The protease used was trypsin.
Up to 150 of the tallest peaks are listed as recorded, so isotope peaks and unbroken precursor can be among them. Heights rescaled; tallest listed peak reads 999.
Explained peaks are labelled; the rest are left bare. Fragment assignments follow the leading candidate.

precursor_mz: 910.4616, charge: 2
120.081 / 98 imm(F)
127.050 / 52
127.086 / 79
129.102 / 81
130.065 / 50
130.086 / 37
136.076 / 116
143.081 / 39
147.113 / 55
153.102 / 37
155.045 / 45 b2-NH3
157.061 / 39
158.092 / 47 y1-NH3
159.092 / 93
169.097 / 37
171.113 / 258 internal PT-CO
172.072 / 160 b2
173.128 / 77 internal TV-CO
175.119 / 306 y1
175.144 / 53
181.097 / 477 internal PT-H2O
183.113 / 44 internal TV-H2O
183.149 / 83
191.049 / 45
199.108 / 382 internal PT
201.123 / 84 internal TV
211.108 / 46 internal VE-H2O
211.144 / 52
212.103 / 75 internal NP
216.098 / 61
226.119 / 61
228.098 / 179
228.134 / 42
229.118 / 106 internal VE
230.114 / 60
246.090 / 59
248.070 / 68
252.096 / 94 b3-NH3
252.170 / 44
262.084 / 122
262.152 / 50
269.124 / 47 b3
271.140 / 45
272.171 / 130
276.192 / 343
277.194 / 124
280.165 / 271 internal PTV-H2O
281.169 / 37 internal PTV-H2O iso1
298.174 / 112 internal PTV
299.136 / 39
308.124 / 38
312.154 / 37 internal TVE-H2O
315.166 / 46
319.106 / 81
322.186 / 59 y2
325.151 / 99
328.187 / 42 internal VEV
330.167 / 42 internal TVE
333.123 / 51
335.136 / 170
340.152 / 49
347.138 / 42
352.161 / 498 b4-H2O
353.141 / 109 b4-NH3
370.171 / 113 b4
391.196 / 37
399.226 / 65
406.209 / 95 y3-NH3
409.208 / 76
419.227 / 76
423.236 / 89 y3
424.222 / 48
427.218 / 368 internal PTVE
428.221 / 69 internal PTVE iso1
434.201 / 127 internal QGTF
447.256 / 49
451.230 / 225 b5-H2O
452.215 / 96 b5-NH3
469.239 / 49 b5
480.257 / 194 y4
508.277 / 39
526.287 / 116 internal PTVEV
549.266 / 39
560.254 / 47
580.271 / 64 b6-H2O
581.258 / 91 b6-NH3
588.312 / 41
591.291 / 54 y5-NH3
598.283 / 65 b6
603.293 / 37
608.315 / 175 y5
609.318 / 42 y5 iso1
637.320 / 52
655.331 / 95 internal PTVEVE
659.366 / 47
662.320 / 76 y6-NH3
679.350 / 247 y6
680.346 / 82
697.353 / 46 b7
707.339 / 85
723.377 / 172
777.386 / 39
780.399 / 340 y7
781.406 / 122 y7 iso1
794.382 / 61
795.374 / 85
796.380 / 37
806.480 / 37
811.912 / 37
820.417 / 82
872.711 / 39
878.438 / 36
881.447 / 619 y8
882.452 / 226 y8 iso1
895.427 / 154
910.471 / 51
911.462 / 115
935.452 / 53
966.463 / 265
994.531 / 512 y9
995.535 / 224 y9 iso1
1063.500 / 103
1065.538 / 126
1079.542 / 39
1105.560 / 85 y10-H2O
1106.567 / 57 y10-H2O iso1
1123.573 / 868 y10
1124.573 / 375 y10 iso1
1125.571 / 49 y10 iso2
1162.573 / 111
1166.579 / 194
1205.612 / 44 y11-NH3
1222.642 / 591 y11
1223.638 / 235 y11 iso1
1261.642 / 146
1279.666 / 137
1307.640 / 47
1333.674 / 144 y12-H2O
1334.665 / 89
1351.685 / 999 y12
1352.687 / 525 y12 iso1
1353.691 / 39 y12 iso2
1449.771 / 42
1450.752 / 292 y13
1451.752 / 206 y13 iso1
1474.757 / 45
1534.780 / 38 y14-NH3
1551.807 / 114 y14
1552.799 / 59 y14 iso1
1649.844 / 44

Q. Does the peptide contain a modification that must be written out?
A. The answer is no.

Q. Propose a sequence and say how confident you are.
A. GNPTVEVELTTAQGTFR
Reliability: confident
Also possible: -

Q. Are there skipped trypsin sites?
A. No, none.